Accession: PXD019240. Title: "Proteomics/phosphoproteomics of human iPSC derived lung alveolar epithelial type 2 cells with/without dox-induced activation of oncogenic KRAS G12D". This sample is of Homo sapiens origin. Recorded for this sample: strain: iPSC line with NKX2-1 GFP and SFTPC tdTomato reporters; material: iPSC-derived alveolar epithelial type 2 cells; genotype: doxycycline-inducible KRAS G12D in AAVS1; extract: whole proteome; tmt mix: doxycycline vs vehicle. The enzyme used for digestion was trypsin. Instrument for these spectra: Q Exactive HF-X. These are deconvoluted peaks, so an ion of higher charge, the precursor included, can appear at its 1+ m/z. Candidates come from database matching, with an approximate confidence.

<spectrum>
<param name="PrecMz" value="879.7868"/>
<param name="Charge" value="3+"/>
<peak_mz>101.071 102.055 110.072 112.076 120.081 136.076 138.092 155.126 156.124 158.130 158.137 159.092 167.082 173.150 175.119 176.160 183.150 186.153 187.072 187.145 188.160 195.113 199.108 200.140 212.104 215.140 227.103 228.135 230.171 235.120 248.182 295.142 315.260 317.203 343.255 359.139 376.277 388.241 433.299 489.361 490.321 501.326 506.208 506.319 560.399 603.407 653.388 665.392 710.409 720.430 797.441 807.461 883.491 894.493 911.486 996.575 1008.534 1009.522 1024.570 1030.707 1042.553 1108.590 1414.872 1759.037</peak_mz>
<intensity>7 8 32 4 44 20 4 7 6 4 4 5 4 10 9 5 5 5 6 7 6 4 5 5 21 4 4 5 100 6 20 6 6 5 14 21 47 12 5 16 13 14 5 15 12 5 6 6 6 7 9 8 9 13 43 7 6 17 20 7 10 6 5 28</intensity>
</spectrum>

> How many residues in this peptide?
Number of residues: 19.

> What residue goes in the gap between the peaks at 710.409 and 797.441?
The difference is 87.032, which corresponds to serine (S), residue mass 87.032.

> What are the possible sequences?
[TMT6plex]-IYFGSNIPNM[Oxidation]FVDSSC[Carbamidomethyl]ALK[TMT6plex] (high)

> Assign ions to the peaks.
  120.081 immonium F
  136.076 immonium Y
  230.171 cleaved tag
  315.260 a_1
  343.255 b_1
  359.139 internal-PNM[Oxidation]
  376.277 y_1
  489.361 y_2
  506.208 internal-PNM[Oxidation]F
  506.319 b_2
  560.399 y_3
  653.388 b_3
  710.409 b_4
  720.430 y_4
  797.441 b_5
  807.461 y_5
  883.491 a_6
  894.493 y_6
  911.486 b_6
  996.575 a_7
  1009.522 y_7
  1024.570 b_7
  1108.590 y_8

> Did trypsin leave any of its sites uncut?
It has none.

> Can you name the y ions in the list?
y1, y2, y3, y4, y5, y6, y7 and y8.